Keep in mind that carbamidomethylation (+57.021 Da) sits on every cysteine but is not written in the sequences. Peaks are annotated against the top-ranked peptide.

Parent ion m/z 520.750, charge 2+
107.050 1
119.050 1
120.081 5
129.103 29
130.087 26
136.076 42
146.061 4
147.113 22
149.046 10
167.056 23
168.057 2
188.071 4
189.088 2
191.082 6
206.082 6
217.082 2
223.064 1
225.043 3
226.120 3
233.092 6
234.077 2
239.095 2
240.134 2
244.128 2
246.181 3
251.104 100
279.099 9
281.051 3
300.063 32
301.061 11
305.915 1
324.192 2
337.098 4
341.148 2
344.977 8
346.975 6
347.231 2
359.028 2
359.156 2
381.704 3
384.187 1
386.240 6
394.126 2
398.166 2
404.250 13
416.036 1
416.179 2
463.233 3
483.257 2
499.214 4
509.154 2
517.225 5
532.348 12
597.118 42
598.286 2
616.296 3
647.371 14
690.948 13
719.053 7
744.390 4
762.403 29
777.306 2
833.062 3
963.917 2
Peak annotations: 147.113 (y(1)); 246.181 (y(2)); 347.231 (y(3)); 404.250 (y(4)); 532.348 (y(5)); 647.371 (y(6)); 324.192 (y(6)^2+); 762.403 (y(7)); 381.704 (y(7)^2+); 463.233 (y(8)^2+); 279.099 (b(2)); 394.126 (b(3)); 509.154 (b(4)); 398.166 (b(7)^2+); 129.103 (y(1)-H2O); 130.087 (y(1)-NH3); 386.240 (y(4)-H2O); 744.390 (y(7)-H2O); 777.306 (b(7)-H2O); 251.104 (a(2)); 244.128 (int(DK)); 359.156 (int(DDK)); 416.179 (int(DDKG)); 136.076 (Imm-Y)
Possible sequences:
- DYDDKGTVK	high, 99%
Calculated mass: 1039.4822 Da | Intensity explained: 58% | Bond coverage: 8 of 8 | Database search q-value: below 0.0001 | Protein match: Chaperone protein HtpG (htpG, A0AAE6M825) | Protein positions: 222-230 | Stretches of unproven order: none

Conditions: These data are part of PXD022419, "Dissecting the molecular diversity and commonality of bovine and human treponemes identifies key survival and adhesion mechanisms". The sample: material: cell pellet. Digestion: trypsin. Recorded on Q Exactive.